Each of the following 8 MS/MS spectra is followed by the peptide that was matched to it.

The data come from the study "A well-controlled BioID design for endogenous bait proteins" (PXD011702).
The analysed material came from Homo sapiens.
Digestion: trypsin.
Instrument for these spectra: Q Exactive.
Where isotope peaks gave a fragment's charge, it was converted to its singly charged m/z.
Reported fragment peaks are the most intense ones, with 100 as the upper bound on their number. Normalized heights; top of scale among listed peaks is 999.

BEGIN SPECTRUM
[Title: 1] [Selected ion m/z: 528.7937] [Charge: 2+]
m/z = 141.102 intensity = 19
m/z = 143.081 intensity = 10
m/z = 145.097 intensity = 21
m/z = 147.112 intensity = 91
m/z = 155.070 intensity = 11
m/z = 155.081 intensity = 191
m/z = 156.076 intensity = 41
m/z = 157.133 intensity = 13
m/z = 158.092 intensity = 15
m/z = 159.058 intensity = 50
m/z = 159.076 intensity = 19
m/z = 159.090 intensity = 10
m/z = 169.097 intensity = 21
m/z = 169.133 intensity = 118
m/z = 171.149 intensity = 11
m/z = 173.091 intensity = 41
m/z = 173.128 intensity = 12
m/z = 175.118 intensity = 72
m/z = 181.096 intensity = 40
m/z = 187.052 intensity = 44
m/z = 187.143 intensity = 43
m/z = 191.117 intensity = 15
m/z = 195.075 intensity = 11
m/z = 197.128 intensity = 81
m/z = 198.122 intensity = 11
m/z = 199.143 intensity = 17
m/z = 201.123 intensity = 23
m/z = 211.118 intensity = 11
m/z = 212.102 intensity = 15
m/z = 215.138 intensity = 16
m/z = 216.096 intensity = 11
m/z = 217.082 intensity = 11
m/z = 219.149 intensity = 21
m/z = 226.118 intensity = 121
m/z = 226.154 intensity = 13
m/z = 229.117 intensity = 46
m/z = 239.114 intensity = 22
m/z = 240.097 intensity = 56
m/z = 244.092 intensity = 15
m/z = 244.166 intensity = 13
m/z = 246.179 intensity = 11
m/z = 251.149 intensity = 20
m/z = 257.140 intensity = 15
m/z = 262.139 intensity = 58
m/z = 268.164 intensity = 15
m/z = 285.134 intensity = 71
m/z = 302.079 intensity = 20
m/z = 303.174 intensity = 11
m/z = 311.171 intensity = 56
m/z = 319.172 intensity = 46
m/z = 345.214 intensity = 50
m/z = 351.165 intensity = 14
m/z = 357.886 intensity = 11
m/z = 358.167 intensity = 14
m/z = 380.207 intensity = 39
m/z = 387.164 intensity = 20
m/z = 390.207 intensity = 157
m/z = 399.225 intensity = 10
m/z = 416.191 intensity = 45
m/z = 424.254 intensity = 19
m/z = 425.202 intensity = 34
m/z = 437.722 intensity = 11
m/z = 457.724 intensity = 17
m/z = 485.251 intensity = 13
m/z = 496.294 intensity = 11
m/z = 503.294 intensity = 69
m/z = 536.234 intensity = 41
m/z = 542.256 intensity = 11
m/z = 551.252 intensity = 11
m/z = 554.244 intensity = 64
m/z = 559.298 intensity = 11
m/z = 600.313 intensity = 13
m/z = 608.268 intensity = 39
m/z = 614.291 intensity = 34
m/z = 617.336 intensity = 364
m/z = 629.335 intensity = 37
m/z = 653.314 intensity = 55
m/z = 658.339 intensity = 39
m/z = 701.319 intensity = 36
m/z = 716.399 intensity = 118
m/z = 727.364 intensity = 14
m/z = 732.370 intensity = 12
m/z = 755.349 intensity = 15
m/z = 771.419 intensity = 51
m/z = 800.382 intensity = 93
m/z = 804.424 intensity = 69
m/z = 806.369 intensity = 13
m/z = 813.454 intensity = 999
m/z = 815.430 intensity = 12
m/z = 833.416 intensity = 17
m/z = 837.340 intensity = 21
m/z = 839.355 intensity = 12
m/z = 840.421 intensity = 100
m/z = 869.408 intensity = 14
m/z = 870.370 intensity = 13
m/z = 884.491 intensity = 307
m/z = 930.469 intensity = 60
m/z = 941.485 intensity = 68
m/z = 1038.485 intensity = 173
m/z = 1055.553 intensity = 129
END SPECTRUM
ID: ATAPVNIAGSR
Confidence: 0.99
Chemical formula: C44H77N15O15
Interpreted peaks:
141.10,internal-AP-28
145.10,a2
155.08,b2-18
158.09,y1-17
169.10,internal-AP
169.13,internal-PV-28
173.09,b2
175.12,y1
197.13,internal-PV
216.10,internal-AGS
226.12,b3-18
268.16,internal-APV
311.17,internal-PVN
319.17,y3
390.21,y4
424.25,internal-PVNI
503.29,y5
600.31,y6-17
617.34,y6
716.40,y7
813.45,y8
884.49,y9

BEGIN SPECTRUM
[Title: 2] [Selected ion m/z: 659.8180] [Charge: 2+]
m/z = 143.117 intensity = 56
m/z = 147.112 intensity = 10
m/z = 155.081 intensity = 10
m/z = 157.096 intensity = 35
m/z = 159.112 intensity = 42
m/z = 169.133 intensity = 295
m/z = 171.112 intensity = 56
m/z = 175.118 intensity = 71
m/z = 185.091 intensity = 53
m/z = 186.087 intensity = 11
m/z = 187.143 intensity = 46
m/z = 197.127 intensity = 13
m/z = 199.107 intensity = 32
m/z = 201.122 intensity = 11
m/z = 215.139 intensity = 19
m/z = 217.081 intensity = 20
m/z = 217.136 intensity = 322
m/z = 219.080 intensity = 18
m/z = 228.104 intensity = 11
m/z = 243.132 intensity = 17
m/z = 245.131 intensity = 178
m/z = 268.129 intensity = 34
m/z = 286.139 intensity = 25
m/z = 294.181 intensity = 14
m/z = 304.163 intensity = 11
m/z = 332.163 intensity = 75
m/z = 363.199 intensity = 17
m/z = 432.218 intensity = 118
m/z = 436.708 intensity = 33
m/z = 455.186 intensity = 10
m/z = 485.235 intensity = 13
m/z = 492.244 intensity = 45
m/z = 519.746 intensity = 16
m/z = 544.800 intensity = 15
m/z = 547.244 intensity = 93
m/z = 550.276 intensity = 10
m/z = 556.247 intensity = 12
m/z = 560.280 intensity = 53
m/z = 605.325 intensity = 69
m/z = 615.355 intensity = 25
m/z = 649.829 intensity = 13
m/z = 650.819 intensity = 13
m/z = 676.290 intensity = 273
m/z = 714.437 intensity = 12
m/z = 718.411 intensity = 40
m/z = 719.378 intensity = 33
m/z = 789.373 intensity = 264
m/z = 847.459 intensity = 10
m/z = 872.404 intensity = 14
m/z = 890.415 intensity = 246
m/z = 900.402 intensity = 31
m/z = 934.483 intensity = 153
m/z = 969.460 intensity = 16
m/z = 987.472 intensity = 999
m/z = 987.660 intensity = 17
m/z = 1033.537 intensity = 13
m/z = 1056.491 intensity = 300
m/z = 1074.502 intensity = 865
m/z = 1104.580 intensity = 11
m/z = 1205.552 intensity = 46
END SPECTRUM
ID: LMSPTLEDQER
Confidence: 0.99
Chemical formula: C54H91N15O21S
Interpreted peaks:
157.10,internal-SP-28
171.11,internal-PT-28
175.12,y1
185.09,internal-SP
187.14,internal-TL-28
197.13,internal-TL-18
199.11,internal-PT
215.14,internal-TL
217.14,a2
219.08,internal-MS
243.13,internal-LE
245.13,b2
268.13,internal-SPT-18
286.14,internal-SPT
304.16,y2
332.16,b3
432.22,y3
436.71,y7-18^2
485.24,y8-18^2
547.24,y4
650.82,prec-18^2
676.29,y5
789.37,y6
872.40,y7-18
890.42,y7
969.46,y8-18
987.47,y8
1056.49,y9-18
1074.50,y9
1205.55,y10

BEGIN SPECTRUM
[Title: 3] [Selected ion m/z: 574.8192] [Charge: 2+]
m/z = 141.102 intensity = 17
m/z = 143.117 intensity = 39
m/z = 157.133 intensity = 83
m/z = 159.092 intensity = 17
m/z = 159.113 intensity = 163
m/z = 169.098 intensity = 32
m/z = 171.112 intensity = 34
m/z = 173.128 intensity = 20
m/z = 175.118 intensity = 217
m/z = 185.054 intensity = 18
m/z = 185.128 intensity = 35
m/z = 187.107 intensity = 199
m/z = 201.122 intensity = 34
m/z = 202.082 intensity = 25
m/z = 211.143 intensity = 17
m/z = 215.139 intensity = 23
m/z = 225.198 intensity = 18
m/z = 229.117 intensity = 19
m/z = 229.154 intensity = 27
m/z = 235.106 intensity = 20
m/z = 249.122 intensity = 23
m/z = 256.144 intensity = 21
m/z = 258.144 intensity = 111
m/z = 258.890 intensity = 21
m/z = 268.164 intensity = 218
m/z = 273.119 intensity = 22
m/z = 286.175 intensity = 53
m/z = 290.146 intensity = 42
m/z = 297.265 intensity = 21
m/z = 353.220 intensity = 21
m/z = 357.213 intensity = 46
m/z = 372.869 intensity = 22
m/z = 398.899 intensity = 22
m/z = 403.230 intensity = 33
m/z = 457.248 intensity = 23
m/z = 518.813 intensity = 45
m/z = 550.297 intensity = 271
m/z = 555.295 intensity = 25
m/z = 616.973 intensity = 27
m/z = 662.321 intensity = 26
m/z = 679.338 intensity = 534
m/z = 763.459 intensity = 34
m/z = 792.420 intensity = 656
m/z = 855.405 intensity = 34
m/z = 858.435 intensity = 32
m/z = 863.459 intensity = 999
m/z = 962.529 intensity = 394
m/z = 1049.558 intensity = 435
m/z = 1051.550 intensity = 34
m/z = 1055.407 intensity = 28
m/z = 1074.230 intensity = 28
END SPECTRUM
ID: VSVALEFLDR
Confidence: 0.99
Chemical formula: C52H85N13O16
Interpreted peaks:
143.12,internal-VA-28
157.13,internal-AL-28
159.11,a2
169.10,b2-18
171.11,internal-VA
175.12,y1
185.13,internal-AL
187.11,b2
201.12,internal-LD-28
229.12,internal-LD
258.14,internal-SVA
268.16,b3-18
273.12,y2-17
286.18,b3
290.15,y2
357.21,b4
403.23,y3
550.30,y4
679.34,y5
792.42,y6
863.46,y7
962.53,y8
1049.56,y9

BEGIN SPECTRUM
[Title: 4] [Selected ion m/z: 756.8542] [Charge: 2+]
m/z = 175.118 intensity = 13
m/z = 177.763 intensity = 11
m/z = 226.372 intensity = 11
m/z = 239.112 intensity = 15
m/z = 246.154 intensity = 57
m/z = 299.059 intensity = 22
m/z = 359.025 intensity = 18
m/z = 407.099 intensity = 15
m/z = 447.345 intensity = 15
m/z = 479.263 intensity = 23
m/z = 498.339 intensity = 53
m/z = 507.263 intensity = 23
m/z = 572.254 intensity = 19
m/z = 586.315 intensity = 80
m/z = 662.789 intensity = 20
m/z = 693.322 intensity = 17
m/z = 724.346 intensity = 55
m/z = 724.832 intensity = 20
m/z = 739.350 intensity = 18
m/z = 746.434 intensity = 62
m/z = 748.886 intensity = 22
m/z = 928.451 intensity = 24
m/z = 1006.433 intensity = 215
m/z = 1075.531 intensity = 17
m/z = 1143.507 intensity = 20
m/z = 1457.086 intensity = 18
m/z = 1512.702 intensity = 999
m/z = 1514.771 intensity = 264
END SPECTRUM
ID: GIQAHPESSTGSDAR
Confidence: 0.85
Chemical formula: C60H97N21O25
Interpreted peaks:
175.12,y1
246.15,y2
507.26,b5
572.25,y11^2
662.79,y13-18^2
693.32,y7
1006.43,y10
1143.51,y11

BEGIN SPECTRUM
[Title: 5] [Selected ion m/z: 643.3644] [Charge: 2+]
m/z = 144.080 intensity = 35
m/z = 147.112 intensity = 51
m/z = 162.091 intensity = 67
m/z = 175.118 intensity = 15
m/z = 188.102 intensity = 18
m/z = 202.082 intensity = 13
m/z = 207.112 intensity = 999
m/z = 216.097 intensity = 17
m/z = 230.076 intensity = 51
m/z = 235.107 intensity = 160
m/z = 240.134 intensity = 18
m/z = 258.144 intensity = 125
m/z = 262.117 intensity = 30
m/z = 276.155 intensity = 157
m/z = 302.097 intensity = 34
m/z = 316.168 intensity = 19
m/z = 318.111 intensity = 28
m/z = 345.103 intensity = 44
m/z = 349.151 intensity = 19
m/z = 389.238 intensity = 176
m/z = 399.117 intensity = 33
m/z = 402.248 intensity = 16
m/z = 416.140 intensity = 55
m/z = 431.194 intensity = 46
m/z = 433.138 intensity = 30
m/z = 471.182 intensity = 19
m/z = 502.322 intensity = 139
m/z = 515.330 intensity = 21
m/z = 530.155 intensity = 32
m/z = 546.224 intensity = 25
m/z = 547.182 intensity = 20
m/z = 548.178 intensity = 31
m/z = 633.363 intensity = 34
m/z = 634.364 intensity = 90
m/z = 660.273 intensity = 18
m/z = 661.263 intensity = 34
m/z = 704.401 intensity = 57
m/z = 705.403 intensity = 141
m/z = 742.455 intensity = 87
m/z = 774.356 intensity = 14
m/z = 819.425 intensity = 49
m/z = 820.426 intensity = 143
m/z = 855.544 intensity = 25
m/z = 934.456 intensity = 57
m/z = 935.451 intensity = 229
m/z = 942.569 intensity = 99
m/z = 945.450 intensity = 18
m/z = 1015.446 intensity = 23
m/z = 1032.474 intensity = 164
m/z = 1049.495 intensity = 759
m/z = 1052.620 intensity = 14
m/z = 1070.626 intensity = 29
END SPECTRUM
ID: NTQSIVQLVQR
Confidence: 0.90
Chemical formula: C54H96N18O18
Interpreted peaks:
175.12,y1
188.10,a2
216.10,b2
402.25,y3
431.19,b4
515.33,y4
634.36,prec-18^2
742.46,y6
855.54,y7
942.57,y8
1052.62,y9-18
1070.63,y9

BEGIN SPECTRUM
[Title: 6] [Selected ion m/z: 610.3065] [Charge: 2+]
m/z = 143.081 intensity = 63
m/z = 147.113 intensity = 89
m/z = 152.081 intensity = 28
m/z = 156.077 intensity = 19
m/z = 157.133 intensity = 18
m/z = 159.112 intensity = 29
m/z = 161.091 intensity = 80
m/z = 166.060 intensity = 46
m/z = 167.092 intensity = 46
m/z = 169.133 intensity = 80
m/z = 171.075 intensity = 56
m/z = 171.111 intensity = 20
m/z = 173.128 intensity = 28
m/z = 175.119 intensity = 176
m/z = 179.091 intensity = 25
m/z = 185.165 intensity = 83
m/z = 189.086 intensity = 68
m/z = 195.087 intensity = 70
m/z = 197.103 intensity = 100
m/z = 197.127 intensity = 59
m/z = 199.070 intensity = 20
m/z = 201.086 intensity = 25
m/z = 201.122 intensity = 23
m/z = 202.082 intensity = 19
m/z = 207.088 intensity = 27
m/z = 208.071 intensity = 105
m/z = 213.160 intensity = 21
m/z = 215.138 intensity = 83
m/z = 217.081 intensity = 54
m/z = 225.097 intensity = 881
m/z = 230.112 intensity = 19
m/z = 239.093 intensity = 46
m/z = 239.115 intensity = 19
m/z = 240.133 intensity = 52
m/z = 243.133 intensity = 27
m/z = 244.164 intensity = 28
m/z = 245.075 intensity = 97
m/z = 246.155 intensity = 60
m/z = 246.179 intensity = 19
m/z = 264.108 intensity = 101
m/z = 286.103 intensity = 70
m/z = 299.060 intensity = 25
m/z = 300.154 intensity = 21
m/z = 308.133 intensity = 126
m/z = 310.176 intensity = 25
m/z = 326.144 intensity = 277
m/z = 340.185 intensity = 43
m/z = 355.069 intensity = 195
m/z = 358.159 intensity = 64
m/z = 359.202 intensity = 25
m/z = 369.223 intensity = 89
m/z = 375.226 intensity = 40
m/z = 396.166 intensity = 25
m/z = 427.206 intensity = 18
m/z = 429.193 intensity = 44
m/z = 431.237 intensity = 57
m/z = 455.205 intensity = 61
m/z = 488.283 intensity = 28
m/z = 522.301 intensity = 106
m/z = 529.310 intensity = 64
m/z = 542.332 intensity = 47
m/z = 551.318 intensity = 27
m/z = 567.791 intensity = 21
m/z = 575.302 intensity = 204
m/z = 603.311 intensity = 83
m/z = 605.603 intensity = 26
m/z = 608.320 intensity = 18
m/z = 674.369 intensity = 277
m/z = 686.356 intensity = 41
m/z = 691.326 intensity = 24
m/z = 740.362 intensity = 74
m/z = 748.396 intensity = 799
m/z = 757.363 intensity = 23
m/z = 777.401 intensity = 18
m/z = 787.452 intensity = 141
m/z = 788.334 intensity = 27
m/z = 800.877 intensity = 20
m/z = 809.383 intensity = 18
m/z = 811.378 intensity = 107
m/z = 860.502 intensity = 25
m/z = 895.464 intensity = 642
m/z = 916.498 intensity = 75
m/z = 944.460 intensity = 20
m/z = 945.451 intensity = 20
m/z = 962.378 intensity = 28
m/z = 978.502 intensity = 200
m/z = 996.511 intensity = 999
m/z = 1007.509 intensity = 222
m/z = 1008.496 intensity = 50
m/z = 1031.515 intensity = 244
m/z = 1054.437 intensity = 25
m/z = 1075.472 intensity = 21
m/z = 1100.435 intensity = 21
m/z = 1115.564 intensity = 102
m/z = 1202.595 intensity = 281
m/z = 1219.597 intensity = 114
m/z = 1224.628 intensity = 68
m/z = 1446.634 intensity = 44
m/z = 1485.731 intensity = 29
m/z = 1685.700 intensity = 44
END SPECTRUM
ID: STDELVAEVEK
Confidence: 0.99
Chemical formula: C51H86N12O22
Interpreted peaks:
147.11,y1
161.09,a2
171.08,b2-18
189.09,b2
286.10,b3-18
375.23,y3
575.30,y5
674.37,y6
787.45,y7
916.50,y8
944.46,b9
1031.52,y9
1219.60,prec

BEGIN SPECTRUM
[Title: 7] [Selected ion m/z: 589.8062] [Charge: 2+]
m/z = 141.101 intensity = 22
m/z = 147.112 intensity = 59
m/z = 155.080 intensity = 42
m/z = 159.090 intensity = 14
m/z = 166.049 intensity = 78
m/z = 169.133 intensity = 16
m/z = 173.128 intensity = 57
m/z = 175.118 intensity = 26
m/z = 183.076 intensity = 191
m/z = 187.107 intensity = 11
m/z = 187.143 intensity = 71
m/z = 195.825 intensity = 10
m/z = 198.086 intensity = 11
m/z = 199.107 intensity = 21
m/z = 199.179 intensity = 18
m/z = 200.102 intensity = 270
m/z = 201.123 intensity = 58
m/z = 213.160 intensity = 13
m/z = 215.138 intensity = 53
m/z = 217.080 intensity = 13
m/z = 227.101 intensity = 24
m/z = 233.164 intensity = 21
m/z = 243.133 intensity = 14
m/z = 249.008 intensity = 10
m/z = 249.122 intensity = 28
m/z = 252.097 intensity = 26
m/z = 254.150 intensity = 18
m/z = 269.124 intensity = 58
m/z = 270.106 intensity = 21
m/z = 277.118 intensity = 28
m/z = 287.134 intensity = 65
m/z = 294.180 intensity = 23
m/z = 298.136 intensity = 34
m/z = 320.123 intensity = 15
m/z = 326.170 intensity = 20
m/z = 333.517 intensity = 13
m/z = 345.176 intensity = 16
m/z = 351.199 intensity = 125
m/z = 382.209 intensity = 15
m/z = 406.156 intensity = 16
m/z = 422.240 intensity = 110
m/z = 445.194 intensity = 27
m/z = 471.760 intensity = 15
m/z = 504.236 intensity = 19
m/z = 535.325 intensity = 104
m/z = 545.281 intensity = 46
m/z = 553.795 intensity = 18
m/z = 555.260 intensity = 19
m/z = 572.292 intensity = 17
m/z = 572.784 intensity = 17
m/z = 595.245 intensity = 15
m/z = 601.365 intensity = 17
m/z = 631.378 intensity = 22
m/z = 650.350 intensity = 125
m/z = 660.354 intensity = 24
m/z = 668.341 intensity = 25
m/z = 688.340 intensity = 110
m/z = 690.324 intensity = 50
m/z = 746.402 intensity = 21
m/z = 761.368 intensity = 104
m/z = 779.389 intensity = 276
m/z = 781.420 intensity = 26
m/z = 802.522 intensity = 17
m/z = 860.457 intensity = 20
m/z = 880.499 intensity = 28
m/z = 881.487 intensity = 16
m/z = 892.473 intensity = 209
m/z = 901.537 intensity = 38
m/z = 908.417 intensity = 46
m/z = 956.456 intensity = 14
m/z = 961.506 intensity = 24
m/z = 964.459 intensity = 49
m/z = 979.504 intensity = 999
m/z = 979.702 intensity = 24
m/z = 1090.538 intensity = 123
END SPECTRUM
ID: AQSLEDLAGFK
Confidence: 0.99
Chemical formula: C52H83N13O18
Interpreted peaks:
147.11,y1
173.13,internal-SL-28
183.08,b2-17
200.10,b2
201.12,internal-SL
215.14,internal-LE-28
243.13,internal-LE
269.12,b3-18
270.11,b3-17
287.13,b3
294.18,y2
351.20,y3
382.21,b4-18
422.24,y4
445.19,internal-SLED
535.33,y5
545.28,y10-18^2
650.35,y6
779.39,y7
892.47,y8
979.50,y9
1090.54,y10-17

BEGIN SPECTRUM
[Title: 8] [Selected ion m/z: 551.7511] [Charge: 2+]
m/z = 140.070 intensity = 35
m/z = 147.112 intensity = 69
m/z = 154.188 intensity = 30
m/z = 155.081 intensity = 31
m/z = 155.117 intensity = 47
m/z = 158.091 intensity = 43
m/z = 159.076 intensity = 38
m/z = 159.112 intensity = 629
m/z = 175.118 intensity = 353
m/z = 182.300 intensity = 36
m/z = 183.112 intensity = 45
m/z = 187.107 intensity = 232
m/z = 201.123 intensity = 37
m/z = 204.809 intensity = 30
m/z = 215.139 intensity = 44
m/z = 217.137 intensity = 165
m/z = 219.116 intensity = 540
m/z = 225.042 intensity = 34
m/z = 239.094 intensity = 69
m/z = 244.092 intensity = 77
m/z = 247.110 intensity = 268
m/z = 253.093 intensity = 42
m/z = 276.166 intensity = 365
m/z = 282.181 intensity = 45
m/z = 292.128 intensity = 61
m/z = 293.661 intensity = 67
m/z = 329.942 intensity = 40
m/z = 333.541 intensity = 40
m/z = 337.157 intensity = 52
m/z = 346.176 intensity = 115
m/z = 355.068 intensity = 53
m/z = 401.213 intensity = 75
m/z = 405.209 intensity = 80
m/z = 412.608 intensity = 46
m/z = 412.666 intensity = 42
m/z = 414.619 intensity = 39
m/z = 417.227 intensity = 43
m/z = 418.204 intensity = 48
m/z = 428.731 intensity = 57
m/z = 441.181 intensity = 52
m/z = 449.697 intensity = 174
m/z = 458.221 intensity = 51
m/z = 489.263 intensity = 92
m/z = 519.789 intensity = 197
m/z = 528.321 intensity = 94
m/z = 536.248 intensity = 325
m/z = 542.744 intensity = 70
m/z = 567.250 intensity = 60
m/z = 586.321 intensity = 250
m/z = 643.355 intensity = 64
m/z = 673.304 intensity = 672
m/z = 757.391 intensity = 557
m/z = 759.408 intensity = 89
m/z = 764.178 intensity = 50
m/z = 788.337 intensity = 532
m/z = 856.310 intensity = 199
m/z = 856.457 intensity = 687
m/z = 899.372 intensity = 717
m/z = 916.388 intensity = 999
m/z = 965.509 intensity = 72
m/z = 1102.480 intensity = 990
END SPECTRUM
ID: SVQDHMETR
Confidence: 0.99
Chemical formula: C43H71N15O17S
Interpreted peaks:
158.09,y1-17
159.11,a2
175.12,y1
187.11,b2
244.09,internal-QD
253.09,internal-DH
276.17,y2
337.16,y5^2
405.21,y3
449.70,y7-18^2
536.25,y4
542.74,prec-18^2
567.25,b5
673.30,y5
788.34,y6
899.37,y7-17
916.39,y7